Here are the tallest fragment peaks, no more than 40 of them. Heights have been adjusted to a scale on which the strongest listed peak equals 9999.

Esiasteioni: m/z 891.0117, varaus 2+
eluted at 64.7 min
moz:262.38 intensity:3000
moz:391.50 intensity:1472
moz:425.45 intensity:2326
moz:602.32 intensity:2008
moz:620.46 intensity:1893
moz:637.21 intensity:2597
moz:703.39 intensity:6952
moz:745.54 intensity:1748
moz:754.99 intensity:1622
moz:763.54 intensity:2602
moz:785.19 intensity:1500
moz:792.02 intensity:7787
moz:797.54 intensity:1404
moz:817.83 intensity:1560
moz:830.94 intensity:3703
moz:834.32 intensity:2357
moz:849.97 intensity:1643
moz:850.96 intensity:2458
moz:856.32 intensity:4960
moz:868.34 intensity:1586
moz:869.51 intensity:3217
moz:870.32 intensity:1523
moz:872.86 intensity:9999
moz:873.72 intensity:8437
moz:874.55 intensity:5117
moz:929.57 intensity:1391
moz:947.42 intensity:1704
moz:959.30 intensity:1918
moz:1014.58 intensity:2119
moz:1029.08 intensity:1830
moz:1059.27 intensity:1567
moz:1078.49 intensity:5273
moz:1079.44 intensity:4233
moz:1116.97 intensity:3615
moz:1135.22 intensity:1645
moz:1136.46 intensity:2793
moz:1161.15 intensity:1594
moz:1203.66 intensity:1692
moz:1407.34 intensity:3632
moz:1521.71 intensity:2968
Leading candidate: SPELAVLAALLGGQSNIK
How sure: 90%
Modifications: none
Matched intensity: 20%
Observed mass: 1780.009 Da
Order not shown by the fragments: S1-A9, G12-N16, I17-K18
Annotated peaks: 703.39 (y7); 834.32 (b9-18); 929.57 (y9); 947.42 (b10-18); 1078.49 (b11); 1079.44 (b11 iso1); 1521.71 (b16)

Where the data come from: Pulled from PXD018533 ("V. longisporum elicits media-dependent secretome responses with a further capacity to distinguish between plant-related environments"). The sample derives from Verticillium longisporum. Recorded for this sample: strain: Vl43; material: culture supernatant (exoproteome); medium: simulated xylem medium; time: 4 days in test medium after 4 days pre-culture. Digested with trypsin. How were the spectra acquired? On LTQ Orbitrap Velos, using CID. Fragment tolerance: 0.5 m/z.